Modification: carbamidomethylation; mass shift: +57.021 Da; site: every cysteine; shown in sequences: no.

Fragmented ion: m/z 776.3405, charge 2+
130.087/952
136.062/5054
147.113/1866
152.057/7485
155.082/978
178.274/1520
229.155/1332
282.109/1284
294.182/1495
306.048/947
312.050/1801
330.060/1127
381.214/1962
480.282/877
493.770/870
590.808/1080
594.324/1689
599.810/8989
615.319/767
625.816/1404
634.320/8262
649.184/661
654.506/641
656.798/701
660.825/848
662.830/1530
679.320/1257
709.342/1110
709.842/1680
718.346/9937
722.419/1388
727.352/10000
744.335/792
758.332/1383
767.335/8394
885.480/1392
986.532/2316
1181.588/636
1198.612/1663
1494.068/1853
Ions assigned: 130.087 (y1-NH3), 147.113 (y1), 294.182 (y2), 381.214 (y3), 480.282 (y4), 493.770 (y8++), 590.808 (y10-H2O++), 594.324 (y5), 599.810 (y10++), 634.320 (y11-H3PO4++), 649.184 (b6-H2O), 662.830 (y12-H3PO4++), 722.419 (y6), 727.352 (prec-H3PO4++), 767.335 (prec-H2O++), 885.480 (y7), 986.532 (y8), 1181.588 (y10-NH3), 1198.612 (y10)
Suggested sequence: EGS[+79.9663]PDTYKNVSFK
P(correct): 99%
Calculated mass: 1550.6654 Da; Mass error: +0.7 ppm; Share of listed intensity explained: 56%; Cleavages seen: 9 of 12; Observed mass: 1550.666 Da; Order not shown by the fragments: E1-S3, P4-D5

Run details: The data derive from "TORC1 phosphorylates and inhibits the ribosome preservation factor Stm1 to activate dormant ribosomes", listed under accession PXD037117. The study covers Saccharomyces cerevisiae and Homo sapiens. Conditions of this sample: extract: phosphopeptides (Fe(III)-IMAC enrichment). Analysis was carried out on Orbitrap Fusion Lumos.